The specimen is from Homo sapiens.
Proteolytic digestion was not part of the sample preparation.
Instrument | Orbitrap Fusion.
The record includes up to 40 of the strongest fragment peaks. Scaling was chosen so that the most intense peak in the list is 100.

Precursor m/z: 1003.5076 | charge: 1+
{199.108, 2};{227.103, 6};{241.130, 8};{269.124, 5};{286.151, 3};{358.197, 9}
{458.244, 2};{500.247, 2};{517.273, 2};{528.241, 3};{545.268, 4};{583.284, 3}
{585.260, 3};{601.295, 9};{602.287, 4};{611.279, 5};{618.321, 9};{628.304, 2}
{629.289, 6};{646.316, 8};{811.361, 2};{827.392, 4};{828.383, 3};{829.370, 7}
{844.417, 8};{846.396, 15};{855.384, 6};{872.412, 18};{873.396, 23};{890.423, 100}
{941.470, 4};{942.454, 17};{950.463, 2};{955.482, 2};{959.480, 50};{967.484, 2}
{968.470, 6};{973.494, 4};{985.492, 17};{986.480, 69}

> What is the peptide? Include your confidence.
REATSTPEI
ID confidence: very high
Close rivals: none close

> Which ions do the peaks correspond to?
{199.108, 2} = ?;{227.103, 6} = ?;{241.130, 8} = ?;{269.124, 5} = ?;{286.151, 3} = b2;{358.197, 9} = y3
{458.244, 2} = ?;{500.247, 2} = ?;{517.273, 2} = a5;{528.241, 3} = b5-NH3;{545.268, 4} = b5;{583.284, 3} = ?
{585.260, 3} = ?;{601.295, 9} = ?;{602.287, 4} = ?;{611.279, 5} = ?;{618.321, 9} = a6;{628.304, 2} = b6-H2O
{629.289, 6} = b6-NH3;{646.316, 8} = b6;{811.361, 2} = ?;{827.392, 4} = ?;{828.383, 3} = ?;{829.370, 7} = ?
{844.417, 8} = a8;{846.396, 15} = ?;{855.384, 6} = b8-NH3;{872.412, 18} = b8;{873.396, 23} = ?;{890.423, 100} = ?
{941.470, 4} = ?;{942.454, 17} = ?;{950.463, 2} = ?;{955.482, 2} = ?;{959.480, 50} = ?;{967.484, 2} = ?
{968.470, 6} = ?;{973.494, 4} = ?;{985.492, 17} = parent-H2O;{986.480, 69} = parent-NH3

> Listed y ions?
y3.

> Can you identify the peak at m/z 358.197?
The identity of the m/z 358.197 peak is y3: the last 3 residues (PEI), charge 1+.

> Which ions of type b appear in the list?
b2, b5, b6 and b8.